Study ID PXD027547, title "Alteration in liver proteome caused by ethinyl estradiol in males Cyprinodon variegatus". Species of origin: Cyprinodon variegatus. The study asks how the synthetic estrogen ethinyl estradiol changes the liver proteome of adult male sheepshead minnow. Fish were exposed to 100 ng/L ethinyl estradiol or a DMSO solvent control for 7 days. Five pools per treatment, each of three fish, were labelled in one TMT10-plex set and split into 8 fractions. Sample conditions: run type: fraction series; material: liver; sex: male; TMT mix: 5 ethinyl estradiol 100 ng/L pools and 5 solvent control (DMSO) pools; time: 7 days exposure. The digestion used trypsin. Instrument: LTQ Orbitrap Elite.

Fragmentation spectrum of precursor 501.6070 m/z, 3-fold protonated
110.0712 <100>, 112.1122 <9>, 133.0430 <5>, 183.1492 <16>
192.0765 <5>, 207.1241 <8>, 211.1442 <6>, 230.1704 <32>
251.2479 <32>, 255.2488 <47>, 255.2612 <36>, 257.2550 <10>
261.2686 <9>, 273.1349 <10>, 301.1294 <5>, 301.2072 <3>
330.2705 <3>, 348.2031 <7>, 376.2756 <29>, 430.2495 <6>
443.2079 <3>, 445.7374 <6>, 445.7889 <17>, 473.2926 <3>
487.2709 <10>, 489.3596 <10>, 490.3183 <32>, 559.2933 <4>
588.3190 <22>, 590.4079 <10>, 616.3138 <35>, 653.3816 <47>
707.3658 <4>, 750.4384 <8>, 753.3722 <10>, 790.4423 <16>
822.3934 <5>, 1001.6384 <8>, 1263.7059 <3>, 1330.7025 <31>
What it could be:
- (+229.16)-AEGEHC(+57.02)TLK(+229.16) | 99%
Chemical formula: C58[13C]8H109N15[15N]2O20S
Share of listed intensity explained: 42%
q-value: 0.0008
Ions assigned: imm(H) = 110.0712, imm(C(cam)) = 133.0430, intact tag = 230.1704, b1 = 301.2072, y1 = 376.2756, b2 = 430.2495, b3 = 487.2709, y2 = 489.3596, a4 = 588.3190, y3 = 590.4079, b4 = 616.3138, y4 = 750.4384, b5 = 753.3722